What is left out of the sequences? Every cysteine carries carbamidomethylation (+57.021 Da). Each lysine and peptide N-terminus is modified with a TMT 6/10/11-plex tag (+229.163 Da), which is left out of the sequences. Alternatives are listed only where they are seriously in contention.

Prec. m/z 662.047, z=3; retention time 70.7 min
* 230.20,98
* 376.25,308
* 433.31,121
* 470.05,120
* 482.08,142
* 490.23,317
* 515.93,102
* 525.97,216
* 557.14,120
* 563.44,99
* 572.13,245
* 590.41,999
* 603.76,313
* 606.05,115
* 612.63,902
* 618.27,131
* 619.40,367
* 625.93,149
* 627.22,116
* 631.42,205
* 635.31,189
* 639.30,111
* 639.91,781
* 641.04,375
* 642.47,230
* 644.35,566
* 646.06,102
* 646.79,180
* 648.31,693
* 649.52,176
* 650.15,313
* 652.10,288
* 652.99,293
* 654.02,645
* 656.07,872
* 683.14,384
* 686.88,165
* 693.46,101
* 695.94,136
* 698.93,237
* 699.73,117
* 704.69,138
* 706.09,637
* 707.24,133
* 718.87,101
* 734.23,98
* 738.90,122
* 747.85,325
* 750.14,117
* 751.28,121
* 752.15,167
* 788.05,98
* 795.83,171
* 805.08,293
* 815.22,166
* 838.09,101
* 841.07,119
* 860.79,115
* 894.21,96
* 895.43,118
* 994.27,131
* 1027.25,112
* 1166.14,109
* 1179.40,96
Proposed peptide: RFAVFLSEVSENK (prob. 99%)
Cleavages seen: 7 of 12 | Observed mass: 1983.119 Da
Matched peaks:
m/z 376.25: y1
m/z 482.08: b6^2
m/z 490.23: y2
m/z 525.97: b7^2
m/z 590.41: b8^2
m/z 619.40: y3
m/z 639.91: b9^2
m/z 656.07: prec-H2O^3
m/z 683.14: b10^2
m/z 706.09: y4
m/z 707.24: y4 isotope
m/z 738.90: b11-H2O^2
m/z 747.85: b11^2
m/z 805.08: b12^2

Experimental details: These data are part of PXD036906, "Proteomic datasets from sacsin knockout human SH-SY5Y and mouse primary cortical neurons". The sample analysed here came from Mus musculus. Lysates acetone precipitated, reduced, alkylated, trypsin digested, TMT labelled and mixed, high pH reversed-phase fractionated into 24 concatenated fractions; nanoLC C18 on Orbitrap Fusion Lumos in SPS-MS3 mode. Enzyme used for proteolysis: trypsin. Frag. method: CID. Fragment masses are of low resolution, good to about 0.5 m/z.